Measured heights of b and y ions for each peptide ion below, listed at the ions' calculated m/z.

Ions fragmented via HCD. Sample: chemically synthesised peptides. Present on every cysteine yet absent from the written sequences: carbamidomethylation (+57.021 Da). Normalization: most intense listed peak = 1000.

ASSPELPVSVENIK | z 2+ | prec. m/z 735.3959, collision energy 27
885.504,1000 (y8)
612.845,768 (y11++)
656.361,179 (y12++)
998.588,151 (y9)
585.288,111 (b6)
689.383,90 (y6)
1224.683,88 (y11)
499.798,84 (y9++)
472.204,64 (b5)
503.282,56 (y4)
443.256,52 (y8++)
1127.631,40 (y10)
374.240,31 (y3)
788.451,30 (y7)
602.351,28 (y5)
147.113,24 (y1)
159.076,12 (b2)
260.197,10 (y2)
246.108,10 (b3)
781.409,10 (b8)
1311.715,9 (y12)
343.161,8 (b4)
682.341,5 (b7)
1323.679,3 (b13)
967.509,2 (b10)
699.877,2 (y13++)
1210.595,2 (b12)
564.319,1 (y10++)
394.729,1 (y7++)

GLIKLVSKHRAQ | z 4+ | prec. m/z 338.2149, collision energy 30
533.828,1000 (y9++)
511.274,991 (y4)
469.780,712 (y8++)
726.401,675 (y6)
413.238,472 (y7++)
363.704,432 (y6++)
825.469,275 (y7)
256.140,263 (y4++)
639.369,215 (y5)
374.215,207 (y3)
320.188,194 (y5++)
171.113,139 (b2)
393.916,128 (y10+++)
147.076,111 (y1)
356.221,111 (y9+++)
938.553,91 (y8)

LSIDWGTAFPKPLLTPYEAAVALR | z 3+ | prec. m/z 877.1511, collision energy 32
989.541,1000 (y9)
1413.810,444 (y13)
201.123,401 (b2)
495.274,347 (y9++)
1008.070,335 (y19++)
600.383,284 (y6)
729.425,280 (y7)
429.234,274 (b4)
1090.589,250 (y10)
819.983,224 (y15++)
1158.623,198 (y21++)
892.489,192 (y8)
1101.109,181 (y20++)
893.517,176 (y16++)
1638.958,152 (y15)
529.346,139 (y5)
707.409,139 (y13++)
1203.673,116 (y11)
545.798,107 (y10++)
175.119,98 (y1)
359.240,85 (y3)
458.309,84 (y4)
771.456,70 (y14++)
979.559,69 (y18++)
1258.681,59 (y23++)
615.314,56 (b5)
1215.165,56 (y22++)
929.035,46 (y17++)
1316.757,36 (y12)
672.335,32 (b6)
1541.905,31 (y14)
288.203,30 (y2)
844.420,27 (b8)
773.383,26 (b7)
314.207,23 (b3)
446.748,11 (y8++)
1786.026,10 (y16)
1539.857,8 (b14)
365.216,7 (y7++)
602.340,7 (y11++)

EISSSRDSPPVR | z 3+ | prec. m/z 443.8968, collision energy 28
544.278,1000 (y10++)
500.762,234 (y9++)
457.246,123 (y8++)
371.240,113 (y3)
468.293,91 (y4)
234.650,46 (y4++)
555.325,37 (y5)
175.119,26 (y1)
600.820,22 (y11++)
243.134,16 (b2)
413.730,15 (y7++)
670.352,11 (y6)
274.187,6 (y2)
278.166,2 (y5++)
186.124,1 (y3++)

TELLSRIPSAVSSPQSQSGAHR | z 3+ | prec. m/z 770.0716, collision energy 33
484.239,1000 (y9++)
967.470,964 (y9)
742.359,485 (y7)
231.098,438 (b2)
1068.605,339 (b10)
1141.534,329 (y11)
1341.737,274 (b13)
1039.559,259 (y20++)
527.268,227 (y5)
813.483,221 (b7)
1054.502,217 (y10)
175.119,208 (y1)
1167.673,192 (b11)
344.182,183 (b3)
870.418,166 (y8)
983.017,163 (y19++)
527.755,158 (y10++)
655.327,157 (y6)
926.475,132 (y18++)
440.236,112 (y4)
1254.705,101 (b12)
700.399,97 (b6)
534.806,96 (b10++)
748.366,76 (y15++)
312.178,74 (y2)
997.568,57 (b9)
584.340,55 (b11++)
656.324,47 (y13++)
1240.603,41 (y12)
407.245,37 (b7++)
882.959,35 (y17++)
350.703,34 (b6++)
620.805,33 (y12++)
571.271,27 (y11++)
435.712,27 (y8++)

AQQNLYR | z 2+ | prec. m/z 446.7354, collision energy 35
175.119,1000 (y1)
565.309,878 (y4)
718.352,474 (b6)
328.162,192 (b3)
200.103,48 (b2)
451.266,33 (y3)

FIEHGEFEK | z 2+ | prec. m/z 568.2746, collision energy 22
438.198,1000 (y7++)
875.389,999 (y7)
261.160,931 (b2)
746.347,539 (y6)
494.740,485 (y8++)
609.288,480 (y5)
147.113,383 (y1)
989.436,325 (b8)
390.202,279 (b3)
527.261,264 (b4)
373.677,189 (y6++)
423.224,155 (y3)
713.325,148 (b6)
276.155,99 (y2)
860.394,92 (b7)
552.266,45 (y4)
584.283,42 (b5)
988.473,40 (y8)

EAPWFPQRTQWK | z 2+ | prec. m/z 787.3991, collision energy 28
687.359,1000 (y10++)
943.511,575 (y7)
1090.579,158 (y8)
722.878,126 (y11++)
333.192,85 (y2)
631.287,80 (b5)
1241.606,71 (b10)
545.793,57 (y8++)
1276.659,49 (y9)
484.219,40 (b4)
201.087,36 (b2)
1373.711,35 (y10)
147.113,32 (y1)
298.140,27 (b3)
1427.686,23 (b11)
718.399,22 (y5)
472.259,21 (y7++)
638.833,19 (y9++)
846.458,19 (y6)
714.346,18 (b11++)
562.298,17 (y4)
1012.500,15 (b8)
1113.548,14 (b9)
621.307,8 (b10++)
728.340,5 (b6)
461.251,5 (y3)
856.399,4 (b7)

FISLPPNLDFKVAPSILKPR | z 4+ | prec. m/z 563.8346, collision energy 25
598.021,1000 (y16+++)
896.528,94 (y16++)
261.160,90 (b2)
664.726,67 (y18+++)
848.001,44 (y15++)
348.192,35 (b3)
635.716,26 (y17+++)
405.763,23 (y7++)
810.520,16 (y7)
565.670,16 (y15+++)
441.282,9 (y8++)
628.398,8 (y11++)
419.268,8 (y11+++)
461.276,8 (b4)
513.351,4 (y4)
702.421,4 (y19+++)
721.906,4 (b13++)
490.816,4 (y9++)
175.119,2 (y1)

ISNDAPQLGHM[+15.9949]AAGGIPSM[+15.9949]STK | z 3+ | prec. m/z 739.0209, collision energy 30
857.916,1000 (y17++)
666.313,935 (y6)
893.435,639 (y18++)
893.440,639 (y9)
201.123,397 (b2)
1051.486,339 (y21++)
1007.970,222 (y20++)
430.193,145 (b4)
688.818,137 (y14++)
333.660,129 (y6++)
745.361,128 (y15++)
147.113,115 (y1)
950.948,100 (y19++)
1035.514,97 (y11)
964.477,96 (y10)
1182.549,93 (y12)
660.308,89 (y13++)
335.193,81 (y3)
836.418,78 (y8)
1376.630,72 (y14)
823.901,69 (b17++)
315.166,66 (b3)
626.293,62 (b12++)
501.230,53 (b5)

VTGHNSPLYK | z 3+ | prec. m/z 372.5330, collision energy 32
310.176,1000 (y2)
147.113,784 (y1)
429.727,438 (y7++)
520.313,395 (y4)
721.388,375 (y6)
458.238,195 (y8++)
607.345,170 (y5)
508.762,153 (y9++)
423.260,125 (y3)
509.247,125 (b5)
201.123,91 (b2)
395.204,83 (b4)
596.279,48 (b6)
858.447,45 (y7)
260.660,34 (y4++)